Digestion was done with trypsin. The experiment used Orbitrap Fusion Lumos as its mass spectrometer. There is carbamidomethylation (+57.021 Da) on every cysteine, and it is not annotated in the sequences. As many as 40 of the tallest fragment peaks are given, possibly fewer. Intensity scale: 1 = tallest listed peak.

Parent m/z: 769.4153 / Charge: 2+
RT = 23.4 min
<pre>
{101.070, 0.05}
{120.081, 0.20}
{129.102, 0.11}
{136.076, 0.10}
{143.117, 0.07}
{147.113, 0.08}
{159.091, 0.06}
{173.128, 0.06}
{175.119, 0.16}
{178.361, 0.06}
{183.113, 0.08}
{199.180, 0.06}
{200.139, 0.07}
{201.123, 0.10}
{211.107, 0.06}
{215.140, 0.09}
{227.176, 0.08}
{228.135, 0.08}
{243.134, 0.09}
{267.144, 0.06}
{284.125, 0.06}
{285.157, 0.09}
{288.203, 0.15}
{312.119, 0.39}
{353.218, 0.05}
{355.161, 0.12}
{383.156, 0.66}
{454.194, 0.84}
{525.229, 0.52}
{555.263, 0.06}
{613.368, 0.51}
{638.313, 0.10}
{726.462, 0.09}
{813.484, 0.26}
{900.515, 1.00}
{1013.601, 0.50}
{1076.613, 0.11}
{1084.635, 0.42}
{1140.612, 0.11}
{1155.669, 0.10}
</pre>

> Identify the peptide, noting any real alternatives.
(pyro)-QEAAAAISSLPVELR
Chance of being right: 99%

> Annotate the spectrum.
900.515 y8+; 454.194 b5+; 383.156 b4+; 525.229 b6+; 613.368 y5+; 1013.601 y9+; 1084.635 y10+; 312.119 b3+; 813.484 y7+; 175.119 y1+; 288.203 y2+; 355.161 a4+; 1155.669 y11+; 201.123 internal IS; 638.313 b7+; 285.157 internal AAAA; 215.140 internal EL-CO; 243.134 internal EL; 183.113 internal IS-H2O; 173.128 internal IS-CO; 284.125 a3+; 101.070 Imm-Q

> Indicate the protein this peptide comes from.
DamX-related protein (VC_A0573, Q9KM16), residues 157 to 171.

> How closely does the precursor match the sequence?
The calculated m/z is 769.4147, so the error is +0.8 ppm.